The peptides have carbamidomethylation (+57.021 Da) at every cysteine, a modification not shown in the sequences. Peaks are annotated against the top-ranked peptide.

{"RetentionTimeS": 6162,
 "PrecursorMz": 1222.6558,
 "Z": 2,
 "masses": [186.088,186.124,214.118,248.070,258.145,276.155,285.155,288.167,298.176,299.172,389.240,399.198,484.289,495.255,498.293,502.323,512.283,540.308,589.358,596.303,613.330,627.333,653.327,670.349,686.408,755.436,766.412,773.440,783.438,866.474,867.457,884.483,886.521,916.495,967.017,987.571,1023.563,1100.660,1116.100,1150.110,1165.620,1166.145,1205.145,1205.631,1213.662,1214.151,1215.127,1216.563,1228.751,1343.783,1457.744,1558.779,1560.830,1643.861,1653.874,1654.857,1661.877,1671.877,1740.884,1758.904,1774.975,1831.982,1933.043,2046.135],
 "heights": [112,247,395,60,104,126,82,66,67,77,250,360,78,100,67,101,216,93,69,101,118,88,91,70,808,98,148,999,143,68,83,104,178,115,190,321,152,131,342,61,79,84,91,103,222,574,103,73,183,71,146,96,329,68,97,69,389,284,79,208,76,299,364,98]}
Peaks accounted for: y_2 at 276.155, y_3 at 389.240, y_4 at 502.323, y_5 at 589.358, y_6 at 686.408, y_7 at 773.440, y_8 at 886.521, y_9 at 987.571, y_10 at 1100.660, y_11 at 1228.751, y_12 at 1343.783, y_14 at 1560.830, y_15 at 1661.877, y_16 at 1774.975, y_17 at 1831.982, y_17++ at 916.495, y_18 at 1933.043, y_18++ at 967.017, y_19++ at 1023.563, y_21++ at 1116.100, b_2 at 214.118, b_4 at 399.198, b_5 at 512.283, b_6 at 613.330, b_7 at 670.349, b_8 at 783.438, b_9 at 884.483, b_12 at 1216.563, b_14 at 1457.744, b_15 at 1558.779, b_16 at 1671.877, b_17 at 1758.904, y_2-H2O at 258.145, y_7-H2O at 755.436, y_15-H2O at 1643.861, b_5-NH3 at 495.255, b_6-NH3 at 596.303, b_7-NH3 at 653.327, b_8-NH3 at 766.412, b_9-H2O at 866.474, b_9-NH3 at 867.457, b_16-H2O at 1653.874, b_16-NH3 at 1654.857, b_17-H2O at 1740.884, a_2 at 186.124, a_5 at 484.289, prec-H2O++ at 1213.662, prec-NH3++ at 1214.151, int. GQ at 186.088, int. VGQ at 285.155, int. ISP at 298.176, int. GQI at 299.172
Suggested sequence: NVGQITGLTGCDKLTISPSLLEK, probability 99%
Precursor mass error: -0.9 ppm
Bond coverage: 18 of 22
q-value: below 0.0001
Protein: Transaldolase (NEMVEDRAFT_v1g177058, A7RF51)
Residues: 230-252
Observed mass: 2443.297 Da
Order taken from the database: N1-V2, G3-Q4, G10-C11, E22-K23

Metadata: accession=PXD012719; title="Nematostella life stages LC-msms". Taxonomy: Nematostella vectensis. The proteins were cleaved with trypsin. Fragmentation: HCD; instrument: Q Exactive.